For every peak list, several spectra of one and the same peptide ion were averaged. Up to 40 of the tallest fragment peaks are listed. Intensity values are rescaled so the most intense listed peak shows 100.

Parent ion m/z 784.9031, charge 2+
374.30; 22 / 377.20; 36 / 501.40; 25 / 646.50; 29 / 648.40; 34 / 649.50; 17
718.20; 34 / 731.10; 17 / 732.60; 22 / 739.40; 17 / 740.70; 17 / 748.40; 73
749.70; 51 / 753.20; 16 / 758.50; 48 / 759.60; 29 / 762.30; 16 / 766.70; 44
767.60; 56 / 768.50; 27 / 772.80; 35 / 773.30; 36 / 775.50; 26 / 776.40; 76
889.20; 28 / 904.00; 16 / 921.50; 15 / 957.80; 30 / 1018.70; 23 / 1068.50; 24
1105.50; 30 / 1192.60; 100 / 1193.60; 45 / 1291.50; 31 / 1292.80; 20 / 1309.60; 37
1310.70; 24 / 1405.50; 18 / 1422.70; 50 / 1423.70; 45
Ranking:
1. NYVSSELQM[Oxidation]QLLK (prob. 0.99)
Mods: oxidation on M9
Monoisotopic mass: 1567.7916 Da
Organism: Schizosaccharomyces pombe
Order not shown by the fragments: N1-Y2, E6-L7, Q10-L11
Assignments:
1192.60	y10
776.40	y6
1422.70	b12
1193.60	y10+i
1423.70	b12+i
1309.60	b11
377.20	b3
648.40	y5
1291.50	y11 or b11-H2O
1105.50	y9
646.50	y11²⁺
501.40	y4
1310.70	b11+i
1068.50	b9
1018.70	y8
649.50	y5+i
921.50	b8

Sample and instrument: The sample comes from Schizosaccharomyces pombe. For these spectra the fragmentation method was CID. Fragments were measured at unit resolution, so match them within 0.5 m/z.